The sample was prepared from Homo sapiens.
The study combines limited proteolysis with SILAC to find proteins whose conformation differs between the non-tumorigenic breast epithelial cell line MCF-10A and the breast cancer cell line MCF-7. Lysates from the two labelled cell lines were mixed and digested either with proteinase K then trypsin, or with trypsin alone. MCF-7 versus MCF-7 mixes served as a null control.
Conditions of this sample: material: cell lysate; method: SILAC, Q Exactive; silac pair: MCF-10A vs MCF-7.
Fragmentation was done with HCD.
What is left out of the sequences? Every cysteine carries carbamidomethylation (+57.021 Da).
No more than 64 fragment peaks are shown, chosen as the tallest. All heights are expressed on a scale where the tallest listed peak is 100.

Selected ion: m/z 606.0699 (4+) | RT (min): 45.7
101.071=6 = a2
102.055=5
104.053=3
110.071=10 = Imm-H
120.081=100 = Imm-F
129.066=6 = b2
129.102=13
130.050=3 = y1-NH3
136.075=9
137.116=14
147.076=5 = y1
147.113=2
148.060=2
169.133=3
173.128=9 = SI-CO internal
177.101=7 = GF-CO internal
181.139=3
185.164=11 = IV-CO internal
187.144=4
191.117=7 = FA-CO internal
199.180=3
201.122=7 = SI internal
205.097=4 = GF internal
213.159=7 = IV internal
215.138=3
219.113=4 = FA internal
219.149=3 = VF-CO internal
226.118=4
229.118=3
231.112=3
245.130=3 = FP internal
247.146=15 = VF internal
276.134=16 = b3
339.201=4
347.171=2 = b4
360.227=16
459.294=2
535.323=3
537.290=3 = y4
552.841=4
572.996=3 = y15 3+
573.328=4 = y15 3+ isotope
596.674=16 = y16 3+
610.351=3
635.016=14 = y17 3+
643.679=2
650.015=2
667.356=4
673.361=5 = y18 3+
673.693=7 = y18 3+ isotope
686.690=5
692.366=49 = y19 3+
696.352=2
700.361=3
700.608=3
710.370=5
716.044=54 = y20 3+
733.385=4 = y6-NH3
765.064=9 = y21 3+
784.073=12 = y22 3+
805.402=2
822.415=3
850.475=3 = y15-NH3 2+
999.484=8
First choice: AGFAGDDAPRAVFPSIVGRPRHQ
Posterior probability: 0.90
Formula: C107H165N35O30
Calculated monoisotopic mass: 2420.2462 Da
Error: +1.8 ppm
Explained intensity: 73%